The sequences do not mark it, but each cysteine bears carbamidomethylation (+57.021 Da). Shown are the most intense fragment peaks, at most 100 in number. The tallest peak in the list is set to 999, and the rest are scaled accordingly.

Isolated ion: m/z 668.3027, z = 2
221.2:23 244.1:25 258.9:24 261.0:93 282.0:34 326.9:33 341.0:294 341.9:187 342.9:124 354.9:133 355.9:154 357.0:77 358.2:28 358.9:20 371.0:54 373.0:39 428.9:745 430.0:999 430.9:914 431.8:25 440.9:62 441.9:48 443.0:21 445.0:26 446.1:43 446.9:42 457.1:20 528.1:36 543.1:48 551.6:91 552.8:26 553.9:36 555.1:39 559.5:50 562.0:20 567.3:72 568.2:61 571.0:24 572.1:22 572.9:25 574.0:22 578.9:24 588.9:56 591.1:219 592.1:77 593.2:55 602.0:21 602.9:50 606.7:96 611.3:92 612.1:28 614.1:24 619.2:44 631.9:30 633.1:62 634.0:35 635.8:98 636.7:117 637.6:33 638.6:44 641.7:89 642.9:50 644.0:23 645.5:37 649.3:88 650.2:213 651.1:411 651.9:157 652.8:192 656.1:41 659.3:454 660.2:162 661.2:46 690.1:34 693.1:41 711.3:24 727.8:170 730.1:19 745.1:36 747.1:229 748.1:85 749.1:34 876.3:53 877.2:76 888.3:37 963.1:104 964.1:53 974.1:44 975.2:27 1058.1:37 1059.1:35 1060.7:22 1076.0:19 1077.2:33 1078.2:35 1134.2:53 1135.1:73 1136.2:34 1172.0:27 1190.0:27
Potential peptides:
* NSGNSEGVCGINK 0.99
Modified residues: only the fixed ones
Monoisotopic mass: 1334.5885 Da
Error: +1.8 ppm
Share of listed intensity explained: 21%
Order not shown by the fragments: S2-G3, C9-I11, N12-K13
Annotation: 258.9: b3, 261.0: y2, 354.9: b4-H2O, 355.9: b4-NH3 or y3-H2O, 373.0: b4, 571.0: b6-H2O, 588.9: b6, 591.1: y5, 592.1: y5 13C, 611.3: y12++, 659.3: precursor-H2O++, 690.1: y6, 730.1: y7-NH3, 745.1: b8, 747.1: y7, 748.1: y7 13C, 876.3: y8, 963.1: y9, 964.1: y9 13C, 1077.2: y10

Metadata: The sample was digested using trypsin. Fragmentation: CID. Fragment tolerance: 0.5 m/z.